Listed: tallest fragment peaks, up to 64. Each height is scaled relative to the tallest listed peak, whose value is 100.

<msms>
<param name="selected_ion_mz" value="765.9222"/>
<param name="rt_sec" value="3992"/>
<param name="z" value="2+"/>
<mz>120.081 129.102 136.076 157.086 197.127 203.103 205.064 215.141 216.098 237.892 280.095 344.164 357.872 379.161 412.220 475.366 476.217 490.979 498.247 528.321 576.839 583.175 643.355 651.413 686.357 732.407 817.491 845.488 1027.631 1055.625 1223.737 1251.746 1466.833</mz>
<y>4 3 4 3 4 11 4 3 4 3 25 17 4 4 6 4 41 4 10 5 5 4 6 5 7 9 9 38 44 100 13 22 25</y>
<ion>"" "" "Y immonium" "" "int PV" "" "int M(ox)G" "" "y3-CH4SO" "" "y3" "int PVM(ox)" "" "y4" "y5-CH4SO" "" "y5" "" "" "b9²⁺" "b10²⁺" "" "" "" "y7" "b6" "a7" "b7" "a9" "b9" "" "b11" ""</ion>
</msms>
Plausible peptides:
#1 RYGIEILPLPVM(ox)GG	high, 90%
Mods: oxidation on M12; Error: +1.5 ppm; Bonds covered: 5 of 13; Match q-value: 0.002; Species: Homo sapiens; Stretches of unproven order: R1-I6, P8-L9, M12-G14

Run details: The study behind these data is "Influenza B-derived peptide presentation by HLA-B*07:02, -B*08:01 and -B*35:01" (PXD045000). This one is from Homo sapiens. Cryomilled cell lysis, HLA-I immunoaffinity purification with W6/32, acid elution, RP-HPLC fractionation pooled into 9 pools, iRT peptides spiked; DDA LC-MS/MS on Q Exactive Plus. Recorded for this sample: strain: C1R.B*07:02; material: B-lymphoblastoid cells; genotype: transfected with HLA-B*07:02; treatment: uninfected; extract: HLA class I peptides immunopurified with W6/32 antibody; fraction: pool 4. The peptides were measured without protease digestion.